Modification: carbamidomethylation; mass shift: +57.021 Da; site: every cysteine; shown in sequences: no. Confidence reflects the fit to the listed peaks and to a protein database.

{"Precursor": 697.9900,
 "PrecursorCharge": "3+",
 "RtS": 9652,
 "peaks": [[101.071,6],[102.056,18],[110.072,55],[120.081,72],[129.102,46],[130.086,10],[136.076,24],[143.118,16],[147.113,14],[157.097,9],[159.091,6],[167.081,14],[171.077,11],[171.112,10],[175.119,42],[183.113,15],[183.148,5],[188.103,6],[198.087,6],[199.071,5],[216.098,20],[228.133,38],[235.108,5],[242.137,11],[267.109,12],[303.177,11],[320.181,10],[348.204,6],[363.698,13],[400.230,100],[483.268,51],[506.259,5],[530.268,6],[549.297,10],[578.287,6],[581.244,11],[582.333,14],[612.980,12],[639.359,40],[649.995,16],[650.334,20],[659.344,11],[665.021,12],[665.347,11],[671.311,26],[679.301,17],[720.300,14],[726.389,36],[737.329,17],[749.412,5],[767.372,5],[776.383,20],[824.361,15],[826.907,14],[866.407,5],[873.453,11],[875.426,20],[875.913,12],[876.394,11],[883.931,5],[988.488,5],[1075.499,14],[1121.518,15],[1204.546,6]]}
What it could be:
1) GGLNTPLHESDFSGVT[+79.9663]PQR [0.99]
Formula: C86H135N26O33P | Theoretical neutral mass: 2090.9422 Da | Intensity explained: 74% | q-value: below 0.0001 | Protein: Cell division cycle 5-like protein (CDC5L, Q99459) | Protein positions: 381-399 | Protein's organism: Homo sapiens
Marked peaks:
175.119	y1
303.177	y2
400.230	y3
581.244	y4
737.329	y6
824.361	y7
720.300	y12++
228.133	b3
1121.518	b11
483.268	y4-H3PO4
242.137	y4-H3PO4++
582.333	y5-H3PO4
639.359	y6-H3PO4
320.181	y6-H3PO4++
726.389	y7-H3PO4
363.698	y7-H3PO4++
873.453	y8-H3PO4
1204.546	y11-H3PO4
671.311	y12-H3PO4++
776.383	y14-H3PO4++
826.907	y15-H3PO4++
883.931	y16-H3PO4++
988.488	b10-H2O
129.102	int. GV-CO
143.118	int. GL-CO
157.097	int. GV
171.112	int. GL
188.103	int. NT-CO
198.087	int. NT-H2O
216.098	int. NT
235.108	int. FS
267.109	int. HE
348.204	int. PLH
679.301	int. PLHESD
101.071	imm Q
102.056	imm E
110.072	imm H
120.081	imm F

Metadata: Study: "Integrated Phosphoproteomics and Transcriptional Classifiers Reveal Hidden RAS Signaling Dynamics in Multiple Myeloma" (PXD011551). The sample derives from Homo sapiens. Sample details: health: multiple myeloma; strain: AMO-1; extract: phosphopeptide enrichment (Fe3+-IMAC). Digestion: trypsin. Peptides were fragmented with HCD and the spectra were recorded on Q Exactive Plus.